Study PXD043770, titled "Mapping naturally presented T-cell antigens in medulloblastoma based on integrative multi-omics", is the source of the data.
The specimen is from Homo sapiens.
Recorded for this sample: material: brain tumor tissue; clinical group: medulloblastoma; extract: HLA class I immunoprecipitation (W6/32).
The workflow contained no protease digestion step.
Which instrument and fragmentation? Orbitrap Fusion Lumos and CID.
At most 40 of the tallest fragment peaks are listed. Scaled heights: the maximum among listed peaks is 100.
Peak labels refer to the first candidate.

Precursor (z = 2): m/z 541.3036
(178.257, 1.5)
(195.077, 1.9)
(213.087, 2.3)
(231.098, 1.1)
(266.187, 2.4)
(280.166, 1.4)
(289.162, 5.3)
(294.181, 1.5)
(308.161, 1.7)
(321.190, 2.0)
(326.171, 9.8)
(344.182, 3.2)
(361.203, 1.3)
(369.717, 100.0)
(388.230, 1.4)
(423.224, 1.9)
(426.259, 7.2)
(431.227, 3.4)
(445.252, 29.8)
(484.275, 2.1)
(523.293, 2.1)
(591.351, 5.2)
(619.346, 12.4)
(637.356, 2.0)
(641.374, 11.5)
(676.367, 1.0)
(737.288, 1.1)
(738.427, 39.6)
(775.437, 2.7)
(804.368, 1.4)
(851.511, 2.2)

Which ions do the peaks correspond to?
369.717 → y7^2
738.427 → y7
445.252 → y4
619.346 → b6-18
641.374 → y6
326.171 → b3-18
426.259 → y8^2
289.162 → y2
344.182 → b3
775.437 → b8-18
213.087 → b2-18
851.511 → y8
321.190 → y6^2
637.356 → b6
423.224 → b4-18
294.181 → int. PPV
388.230 → y3
361.203 → y7-17^2
231.098 → b2
676.367 → b7-18

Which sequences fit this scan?
  ETLPPVGVNR, 0.99

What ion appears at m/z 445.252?
The peak at m/z 445.252 is y4: the last 4 residues (GVNR), charge 1+.

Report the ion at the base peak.
Peak at m/z 369.717, assigned y7^2: the last 7 residues (PPVGVNR), charge 2+.

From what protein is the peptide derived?
Acyl-coenzyme A thioesterase 1 (ACOT1, Q86TX2), residues 270 to 279 (not unique: other genes encoding it, 1).

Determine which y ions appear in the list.
y2, y3, y4, y6, y7 and y8.